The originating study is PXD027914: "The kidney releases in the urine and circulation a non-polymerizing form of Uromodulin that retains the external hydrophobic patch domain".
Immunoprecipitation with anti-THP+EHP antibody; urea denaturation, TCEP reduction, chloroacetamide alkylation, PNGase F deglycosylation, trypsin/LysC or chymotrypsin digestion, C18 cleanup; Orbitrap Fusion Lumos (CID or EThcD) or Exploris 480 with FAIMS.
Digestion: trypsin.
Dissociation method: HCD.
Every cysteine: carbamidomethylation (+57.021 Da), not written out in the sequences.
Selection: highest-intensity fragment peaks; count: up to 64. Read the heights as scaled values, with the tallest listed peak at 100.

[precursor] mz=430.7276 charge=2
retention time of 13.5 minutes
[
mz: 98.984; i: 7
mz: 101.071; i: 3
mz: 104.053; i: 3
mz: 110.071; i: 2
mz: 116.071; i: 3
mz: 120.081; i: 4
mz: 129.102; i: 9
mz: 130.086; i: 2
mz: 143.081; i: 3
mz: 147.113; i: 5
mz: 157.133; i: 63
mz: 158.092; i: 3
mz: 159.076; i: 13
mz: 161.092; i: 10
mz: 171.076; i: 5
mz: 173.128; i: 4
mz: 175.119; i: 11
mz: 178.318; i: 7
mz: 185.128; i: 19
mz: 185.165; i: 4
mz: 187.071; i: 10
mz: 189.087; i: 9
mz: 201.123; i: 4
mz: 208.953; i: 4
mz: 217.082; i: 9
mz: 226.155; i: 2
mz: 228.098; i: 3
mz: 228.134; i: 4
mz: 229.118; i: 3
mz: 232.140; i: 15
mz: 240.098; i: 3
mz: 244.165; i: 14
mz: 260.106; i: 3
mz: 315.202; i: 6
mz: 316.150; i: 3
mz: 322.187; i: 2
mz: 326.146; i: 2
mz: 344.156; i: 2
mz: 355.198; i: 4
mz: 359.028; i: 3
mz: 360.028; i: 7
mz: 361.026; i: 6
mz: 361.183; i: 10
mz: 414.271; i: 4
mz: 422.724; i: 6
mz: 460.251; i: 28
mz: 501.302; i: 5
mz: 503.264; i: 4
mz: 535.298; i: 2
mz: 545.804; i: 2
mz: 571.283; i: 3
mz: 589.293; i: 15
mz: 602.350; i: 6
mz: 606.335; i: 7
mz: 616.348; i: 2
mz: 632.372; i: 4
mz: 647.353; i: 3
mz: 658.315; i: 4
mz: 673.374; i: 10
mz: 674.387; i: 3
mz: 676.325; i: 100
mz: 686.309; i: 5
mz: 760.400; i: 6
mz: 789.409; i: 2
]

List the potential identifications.
* ALSEVEGR [99%]

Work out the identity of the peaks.
- 157.133: a2
- 158.092: y1-NH3
- 159.076: int(EG-CO)
- 173.128: int(LS-CO)
- 175.119: y1
- 185.128: b2
- 187.071: int(EG)
- 189.087: int(SE-CO)
- 201.123: int(LS)
- 217.082: int(SE)
- 229.118: int(EV)
- 232.140: y2
- 244.165: a3
- 316.150: int(SEV)
- 344.156: y3-NH3
- 361.183: y3
- 460.251: y4
- 571.283: y5-H2O
- 589.293: y5
- 658.315: y6-H2O
- 676.325: y6
- 789.409: y7

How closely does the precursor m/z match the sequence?
The calculated m/z comes out at 430.7272, for an error of +0.8 ppm.